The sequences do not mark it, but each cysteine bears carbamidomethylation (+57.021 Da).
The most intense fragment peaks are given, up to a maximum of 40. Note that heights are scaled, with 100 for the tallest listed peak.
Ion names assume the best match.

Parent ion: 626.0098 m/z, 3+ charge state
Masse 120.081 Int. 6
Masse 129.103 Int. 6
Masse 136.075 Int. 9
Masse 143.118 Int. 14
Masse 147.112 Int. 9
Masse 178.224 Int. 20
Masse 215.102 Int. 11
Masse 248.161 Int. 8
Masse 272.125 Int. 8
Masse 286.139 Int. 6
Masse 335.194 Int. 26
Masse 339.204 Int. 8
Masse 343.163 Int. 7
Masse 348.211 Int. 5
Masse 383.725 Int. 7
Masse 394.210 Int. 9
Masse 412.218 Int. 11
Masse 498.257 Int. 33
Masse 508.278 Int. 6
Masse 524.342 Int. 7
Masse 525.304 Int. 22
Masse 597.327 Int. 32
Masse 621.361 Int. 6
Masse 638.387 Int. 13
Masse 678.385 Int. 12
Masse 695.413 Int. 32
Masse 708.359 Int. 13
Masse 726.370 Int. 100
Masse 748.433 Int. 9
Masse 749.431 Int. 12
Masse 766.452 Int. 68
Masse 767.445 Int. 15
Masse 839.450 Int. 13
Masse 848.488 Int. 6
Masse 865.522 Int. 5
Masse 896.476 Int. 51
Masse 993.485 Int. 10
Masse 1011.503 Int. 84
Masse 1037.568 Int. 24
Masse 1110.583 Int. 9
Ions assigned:
ion	m/z
y1-H2O	129.103
imm. Y	136.075
y1	147.112
internal-VD	215.102
y2	248.161
internal-VDG	272.125
internal-AVD	286.139
y3	335.194
internal-GAVD	343.163
b4-H2O	394.210
b4	412.218
y4	498.257
b5-NH3	508.278
b5	525.304
y5	597.327
b6-NH3	621.361
b6	638.387
b7-NH3	678.385
b7	695.413
y6-H2O	708.359
y6	726.370
b8-H2O	748.433
b8-NH3	749.431
b8	766.452
y7	839.450
b9-NH3	848.488
b9	865.522
y8	896.476
y9-H2O	993.485
y9	1011.503
b11	1037.568
y10	1110.583
Rank 1: NPSLLLGAVDGIEVYSTK
Match probability: 99%
Formula: C84H138N20O28 | Theoretical neutral mass: 1874.9989 Da | Precursor mass error: +4.6 ppm | Share of listed intensity explained: 89% | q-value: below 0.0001 | Observed mass: 1875.008 Da | Order taken from the database: N1-L4

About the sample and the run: For digestion, trypsin was used. Note that the data were acquired on Orbitrap Fusion Lumos with HCD fragmentation.